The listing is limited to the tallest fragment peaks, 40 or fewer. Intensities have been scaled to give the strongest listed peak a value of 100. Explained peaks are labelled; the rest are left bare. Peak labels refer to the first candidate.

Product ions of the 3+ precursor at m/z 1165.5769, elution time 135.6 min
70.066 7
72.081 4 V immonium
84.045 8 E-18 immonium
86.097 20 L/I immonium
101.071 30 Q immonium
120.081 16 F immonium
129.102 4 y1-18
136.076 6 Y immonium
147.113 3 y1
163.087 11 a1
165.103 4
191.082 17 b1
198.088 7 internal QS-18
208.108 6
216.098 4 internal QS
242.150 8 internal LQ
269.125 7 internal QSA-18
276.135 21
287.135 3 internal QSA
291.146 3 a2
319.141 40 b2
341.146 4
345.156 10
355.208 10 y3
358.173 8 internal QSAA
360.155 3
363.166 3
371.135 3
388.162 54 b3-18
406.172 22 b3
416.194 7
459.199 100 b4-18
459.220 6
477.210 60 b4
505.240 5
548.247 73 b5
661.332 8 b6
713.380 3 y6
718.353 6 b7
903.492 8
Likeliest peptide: [Carbamyl]-FQSAAIGALQEASEAYLVGLFEDTNLC[Propionamide]AIHAK
Posterior probability: 0.40

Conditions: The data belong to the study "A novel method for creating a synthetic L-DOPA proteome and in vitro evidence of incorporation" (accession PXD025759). Organism: Homo sapiens. Conditions of this sample: strain: SH-SY5Y; material: cell lysate tryptic digest (pooled, untreated cells); treatment: none (unconverted control digest); dose: none. Digestion enzyme: trypsin. Note that the instrument was Q Exactive.